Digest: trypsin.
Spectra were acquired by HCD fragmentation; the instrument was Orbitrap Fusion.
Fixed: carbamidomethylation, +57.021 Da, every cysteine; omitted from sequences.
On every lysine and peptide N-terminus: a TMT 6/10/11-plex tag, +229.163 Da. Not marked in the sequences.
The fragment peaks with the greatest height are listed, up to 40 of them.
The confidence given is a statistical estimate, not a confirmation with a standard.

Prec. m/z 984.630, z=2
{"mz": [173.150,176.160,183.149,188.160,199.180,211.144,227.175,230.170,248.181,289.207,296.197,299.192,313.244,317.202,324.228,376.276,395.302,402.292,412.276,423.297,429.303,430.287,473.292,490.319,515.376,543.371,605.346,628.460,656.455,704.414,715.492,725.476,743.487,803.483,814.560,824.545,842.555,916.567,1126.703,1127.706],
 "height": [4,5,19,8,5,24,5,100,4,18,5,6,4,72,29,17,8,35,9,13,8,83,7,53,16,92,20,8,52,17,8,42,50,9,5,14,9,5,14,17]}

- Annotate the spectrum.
  183.15: int PL-CO | 199.18: int IL-CO | 211.14: int PL | 227.18: int IL | 230.17: whole tag | 289.21: a1 | 317.20: b1 | 324.23: int PLL | 376.28: y1 | 402.29: a2 | 412.28: b2-H2O | 423.30: int VPLL | 430.29: b2 | 473.29: y2-NH3 | 490.32: y2 | 515.38: a3 | 543.37: b3 | 605.35: y3 | 628.46: a4 | 656.46: b4 | 704.41: y4 | 715.49: a5 | 725.48: b5-H2O | 743.49: b5 | 803.48: y5 | 814.56: a6 | 824.55: b6-H2O | 842.56: b6 | 916.57: y6 | 1126.70: y8 | 1127.71: y8 M+1

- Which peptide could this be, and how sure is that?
  SILLSVPLLVVDNK
Match probability: 0.99

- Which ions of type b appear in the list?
  b1, b2, b3, b4, b5 and b6.